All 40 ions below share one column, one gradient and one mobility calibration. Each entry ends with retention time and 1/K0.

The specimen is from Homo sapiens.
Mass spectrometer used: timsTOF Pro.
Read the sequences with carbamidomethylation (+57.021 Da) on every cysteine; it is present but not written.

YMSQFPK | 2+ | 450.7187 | 31.8 min | 0.812
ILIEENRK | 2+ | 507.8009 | 21.0 min | 0.872
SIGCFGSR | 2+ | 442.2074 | 27.5 min | 0.789
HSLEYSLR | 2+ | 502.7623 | 28.2 min | 0.871
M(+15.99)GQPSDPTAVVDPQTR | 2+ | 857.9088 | 39.6 min | 1.053
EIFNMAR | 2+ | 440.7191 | 41.3 min | 0.818
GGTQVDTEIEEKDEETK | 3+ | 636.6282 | 29.5 min | 0.898
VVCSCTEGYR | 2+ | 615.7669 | 21.8 min | 0.911
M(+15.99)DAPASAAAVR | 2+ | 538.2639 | 23.1 min | 0.861
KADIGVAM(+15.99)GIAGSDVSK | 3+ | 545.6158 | 38.0 min | 0.851
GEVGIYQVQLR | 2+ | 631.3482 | 54.4 min | 0.946
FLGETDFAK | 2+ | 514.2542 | 48.0 min | 0.867
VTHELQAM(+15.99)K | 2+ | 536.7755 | 8.3 min | 0.856
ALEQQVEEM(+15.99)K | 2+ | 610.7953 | 25.8 min | 0.910
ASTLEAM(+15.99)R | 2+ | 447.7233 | 13.8 min | 0.793
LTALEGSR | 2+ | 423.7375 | 23.1 min | 0.810
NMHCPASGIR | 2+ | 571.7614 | 18.5 min | 0.884
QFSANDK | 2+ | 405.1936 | 3.2 min | 0.764
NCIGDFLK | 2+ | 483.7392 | 52.8 min | 0.837
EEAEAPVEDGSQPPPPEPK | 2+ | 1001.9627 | 36.7 min | 1.126
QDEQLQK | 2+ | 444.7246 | 2.6 min | 0.783
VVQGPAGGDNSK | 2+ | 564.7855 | 10.8 min | 0.886
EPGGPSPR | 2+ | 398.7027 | 7.1 min | 0.774
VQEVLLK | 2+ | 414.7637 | 34.1 min | 0.826
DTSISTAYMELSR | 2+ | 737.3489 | 62.5 min | 0.989
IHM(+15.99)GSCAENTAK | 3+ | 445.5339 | 0.5 min | 0.765
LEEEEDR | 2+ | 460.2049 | 8.8 min | 0.808
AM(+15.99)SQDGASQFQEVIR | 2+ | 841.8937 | 46.9 min | 1.050
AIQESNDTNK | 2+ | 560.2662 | 0.7 min | 0.859
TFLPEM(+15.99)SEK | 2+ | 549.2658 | 35.1 min | 0.882
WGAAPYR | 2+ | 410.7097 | 29.7 min | 0.764
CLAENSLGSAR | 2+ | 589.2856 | 29.1 min | 0.912
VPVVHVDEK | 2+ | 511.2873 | 26.4 min | 0.856
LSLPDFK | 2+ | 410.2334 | 57.3 min | 0.759
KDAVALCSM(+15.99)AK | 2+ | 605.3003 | 19.2 min | 0.926
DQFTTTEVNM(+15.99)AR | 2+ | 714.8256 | 35.3 min | 0.988
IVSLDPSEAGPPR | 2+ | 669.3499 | 46.9 min | 0.953
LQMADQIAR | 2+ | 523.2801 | 36.5 min | 0.861
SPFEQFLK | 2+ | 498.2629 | 60.3 min | 0.844
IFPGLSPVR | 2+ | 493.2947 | 55.3 min | 0.826